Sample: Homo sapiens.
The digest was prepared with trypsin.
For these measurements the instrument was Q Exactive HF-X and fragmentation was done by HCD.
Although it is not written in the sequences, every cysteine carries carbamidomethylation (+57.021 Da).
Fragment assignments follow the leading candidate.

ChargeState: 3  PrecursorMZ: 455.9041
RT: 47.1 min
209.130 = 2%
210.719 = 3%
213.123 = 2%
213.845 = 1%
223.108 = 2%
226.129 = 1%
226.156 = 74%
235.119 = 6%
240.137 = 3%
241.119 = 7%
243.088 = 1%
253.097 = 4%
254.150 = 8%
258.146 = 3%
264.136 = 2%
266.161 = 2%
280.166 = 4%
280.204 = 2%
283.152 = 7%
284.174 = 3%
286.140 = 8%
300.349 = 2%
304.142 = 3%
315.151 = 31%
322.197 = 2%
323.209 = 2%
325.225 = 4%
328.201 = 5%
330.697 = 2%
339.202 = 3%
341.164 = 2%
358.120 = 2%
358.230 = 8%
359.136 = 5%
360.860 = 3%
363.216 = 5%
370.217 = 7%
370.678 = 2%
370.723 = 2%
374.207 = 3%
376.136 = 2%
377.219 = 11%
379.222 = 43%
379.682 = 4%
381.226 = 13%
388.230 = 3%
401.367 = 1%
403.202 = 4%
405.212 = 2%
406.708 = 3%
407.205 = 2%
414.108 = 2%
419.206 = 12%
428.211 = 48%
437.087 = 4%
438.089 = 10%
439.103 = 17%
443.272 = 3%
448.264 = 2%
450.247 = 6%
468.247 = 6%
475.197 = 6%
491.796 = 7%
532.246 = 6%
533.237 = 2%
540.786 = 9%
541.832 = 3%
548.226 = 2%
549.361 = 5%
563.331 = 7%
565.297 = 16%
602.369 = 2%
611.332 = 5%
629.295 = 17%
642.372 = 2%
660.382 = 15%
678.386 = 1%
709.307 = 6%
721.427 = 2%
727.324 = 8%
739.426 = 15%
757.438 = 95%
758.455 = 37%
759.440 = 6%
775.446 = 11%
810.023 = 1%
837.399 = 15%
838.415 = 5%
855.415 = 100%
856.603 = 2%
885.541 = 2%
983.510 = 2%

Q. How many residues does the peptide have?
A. Residues: 12.

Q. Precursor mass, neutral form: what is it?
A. M = (m/z − 1.00728) × 3 = 1364.690 Da.

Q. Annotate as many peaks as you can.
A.
m/z 284.174: y2
m/z 381.226: y3
m/z 548.226: y4
m/z 379.682: y6^2
m/z 855.415: y7
m/z 428.211: y7^2
m/z 983.510: y8
m/z 540.786: y9^2
m/z 360.860: y9^3
m/z 286.140: b3
m/z 266.161: y2-H2O
m/z 363.216: y3-H2O
m/z 450.247: y4-H3PO4
m/z 563.331: y5-H3PO4
m/z 660.382: y6-H3PO4
m/z 330.697: y6-H3PO4^2
m/z 370.678: y6-H2O^2
m/z 757.438: y7-H3PO4
m/z 837.399: y7-H2O
m/z 379.222: y7-H3PO4^2
m/z 419.206: y7-H2O^2
m/z 885.541: y8-H3PO4
m/z 443.272: y8-H3PO4^2
m/z 491.796: y9-H3PO4^2
m/z 258.146: a3
m/z 226.156: int(PK)
m/z 235.119: int(PH)
m/z 323.209: int(PKP)
m/z 325.225: int(VPK)
m/z 475.197: int(PPLS(ph))
m/z 709.307: int(PPLS(ph)PH)

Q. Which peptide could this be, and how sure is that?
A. {"DAVPKPPLS(ph)PHK": 0.99}